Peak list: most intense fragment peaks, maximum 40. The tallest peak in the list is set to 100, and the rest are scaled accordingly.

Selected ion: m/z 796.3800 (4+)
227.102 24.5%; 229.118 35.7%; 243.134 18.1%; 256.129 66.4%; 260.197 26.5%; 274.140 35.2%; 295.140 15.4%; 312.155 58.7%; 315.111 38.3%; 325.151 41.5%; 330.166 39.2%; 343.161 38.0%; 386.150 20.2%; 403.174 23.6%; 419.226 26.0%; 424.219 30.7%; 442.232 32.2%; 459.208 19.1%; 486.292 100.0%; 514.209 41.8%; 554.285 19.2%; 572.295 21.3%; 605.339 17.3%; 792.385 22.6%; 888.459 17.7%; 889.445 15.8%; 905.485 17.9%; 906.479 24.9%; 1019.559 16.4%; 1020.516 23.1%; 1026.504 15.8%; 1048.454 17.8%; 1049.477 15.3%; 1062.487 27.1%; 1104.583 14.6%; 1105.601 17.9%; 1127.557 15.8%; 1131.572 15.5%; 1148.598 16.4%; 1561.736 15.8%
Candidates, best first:
- SVSSVLPGC(cam)AQPWNHGETFTC(cam)TAAHPELK selected as M+1 (tentative)
Peak identities:
227.102 24.5% (?); 229.118 35.7% (?); 243.134 18.1% (?); 256.129 66.4% (b3-H2O); 260.197 26.5% (y2); 274.140 35.2% (b3); 295.140 15.4% (?); 312.155 58.7% (?); 315.111 38.3% (int. PGC(cam)); 325.151 41.5% (?); 330.166 39.2% (?); 343.161 38.0% (b4-H2O); 386.150 20.2% (int. PGC(cam)A); 403.174 23.6% (?); 419.226 26.0% (?); 424.219 30.7% (?); 442.232 32.2% (b5-H2O); 459.208 19.1% (?); 486.292 100.0% (y4); 514.209 41.8% (int. PGC(cam)AQ); 554.285 19.2% (?); 572.295 21.3% (?); 605.339 17.3% (y5-H2O); 792.385 22.6% (?); 888.459 17.7% (?); 889.445 15.8% (?); 905.485 17.9% (?); 906.479 24.9% (?); 1019.559 16.4% (?); 1020.516 23.1% (?); 1026.504 15.8% (y9); 1048.454 17.8% (?); 1049.477 15.3% (?); 1062.487 27.1% (?); 1104.583 14.6% (?); 1105.601 17.9% (?); 1127.557 15.8% (y10); 1131.572 15.5% (?); 1148.598 16.4% (?); 1561.736 15.8% (y14)

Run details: Sample origin: Homo sapiens. Experimental condition: material: colon mucosa biopsy (sigmoid); clinical group: ulcerative colitis (non-inflamed tissue); method: nanoLC C18, Q Exactive Plus, positive DDA, label-free. Note that fragmentation was by HCD.